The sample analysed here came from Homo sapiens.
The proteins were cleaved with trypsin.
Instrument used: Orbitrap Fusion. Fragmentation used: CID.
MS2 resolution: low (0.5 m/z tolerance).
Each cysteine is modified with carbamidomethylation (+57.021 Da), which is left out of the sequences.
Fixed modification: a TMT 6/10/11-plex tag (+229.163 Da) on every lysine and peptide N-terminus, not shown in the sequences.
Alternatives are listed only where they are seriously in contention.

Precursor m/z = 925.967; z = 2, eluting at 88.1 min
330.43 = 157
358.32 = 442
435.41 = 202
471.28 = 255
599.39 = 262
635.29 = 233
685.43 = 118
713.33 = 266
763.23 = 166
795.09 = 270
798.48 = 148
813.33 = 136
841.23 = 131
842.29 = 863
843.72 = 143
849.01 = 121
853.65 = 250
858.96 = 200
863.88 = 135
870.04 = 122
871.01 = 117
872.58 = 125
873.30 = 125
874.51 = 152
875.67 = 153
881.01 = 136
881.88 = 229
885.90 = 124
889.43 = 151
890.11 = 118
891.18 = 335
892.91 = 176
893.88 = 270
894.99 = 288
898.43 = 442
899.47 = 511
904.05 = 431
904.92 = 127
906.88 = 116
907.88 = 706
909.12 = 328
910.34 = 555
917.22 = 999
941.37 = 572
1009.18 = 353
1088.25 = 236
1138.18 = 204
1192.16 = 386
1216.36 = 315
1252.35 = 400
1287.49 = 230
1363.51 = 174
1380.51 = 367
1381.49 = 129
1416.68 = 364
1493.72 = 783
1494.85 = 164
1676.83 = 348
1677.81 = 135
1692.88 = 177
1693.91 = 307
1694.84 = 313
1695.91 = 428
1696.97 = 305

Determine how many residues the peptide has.
The peptide is 13 residues long.

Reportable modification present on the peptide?
No modifications to list.

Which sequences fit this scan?
* QLQNEVFQAEMER (prob. 0.99)

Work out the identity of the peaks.
635.29: y5, 763.23: y6, 910.34: y7, 1009.18: y8, 1138.18: y9, 1252.35: y10, 1380.51: y11, 1493.72: y12, 358.32: b1, 471.28: b2, 599.39: b3, 713.33: b4, 842.29: b5, 941.37: b6, 1088.25: b7, 1216.36: b8, 1287.49: b9, 1416.68: b10, 1676.83: b12, 1363.51: y11-NH3, 685.43: a4, 917.22: precursor-H2O^2, 1381.49: y11 isotope, 1494.85: y12 isotope, 1677.81: b12 isotope

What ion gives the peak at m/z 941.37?
m/z 941.37 is identified as b6, representing the first 6 residues (QLQNEV), charge 1+.